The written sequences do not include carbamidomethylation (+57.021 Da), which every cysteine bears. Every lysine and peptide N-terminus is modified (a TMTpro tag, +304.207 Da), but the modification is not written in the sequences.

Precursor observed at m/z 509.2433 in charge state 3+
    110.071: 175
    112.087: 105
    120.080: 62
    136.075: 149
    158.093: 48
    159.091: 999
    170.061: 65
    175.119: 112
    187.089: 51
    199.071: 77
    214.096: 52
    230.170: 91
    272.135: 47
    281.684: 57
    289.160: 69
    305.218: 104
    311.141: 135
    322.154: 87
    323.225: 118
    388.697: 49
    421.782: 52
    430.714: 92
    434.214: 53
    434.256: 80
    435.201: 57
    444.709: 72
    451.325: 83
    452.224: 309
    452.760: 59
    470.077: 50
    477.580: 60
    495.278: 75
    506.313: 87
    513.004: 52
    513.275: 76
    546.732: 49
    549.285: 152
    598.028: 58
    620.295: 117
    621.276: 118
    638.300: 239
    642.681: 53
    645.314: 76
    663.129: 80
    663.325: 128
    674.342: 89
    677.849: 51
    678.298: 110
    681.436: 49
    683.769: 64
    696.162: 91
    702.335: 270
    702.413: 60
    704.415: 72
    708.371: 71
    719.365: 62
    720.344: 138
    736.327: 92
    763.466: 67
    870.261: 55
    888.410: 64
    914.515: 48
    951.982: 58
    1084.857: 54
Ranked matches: no reliable match
Neutral mass: 1524.708 Da

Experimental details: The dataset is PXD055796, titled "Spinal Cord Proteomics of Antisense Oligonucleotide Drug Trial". The sample derives from Homo sapiens. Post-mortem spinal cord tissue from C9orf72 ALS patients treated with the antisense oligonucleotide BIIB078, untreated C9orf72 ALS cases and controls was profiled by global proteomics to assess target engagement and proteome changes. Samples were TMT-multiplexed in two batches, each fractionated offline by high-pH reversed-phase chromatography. Sample conditions: run type: fraction series; material: spinal cord tissue; extract: high-pH reversed-phase peptide fraction; fraction: 62. The digest was prepared with trypsin. Instrument = Orbitrap Astral; fragmentation = HCD.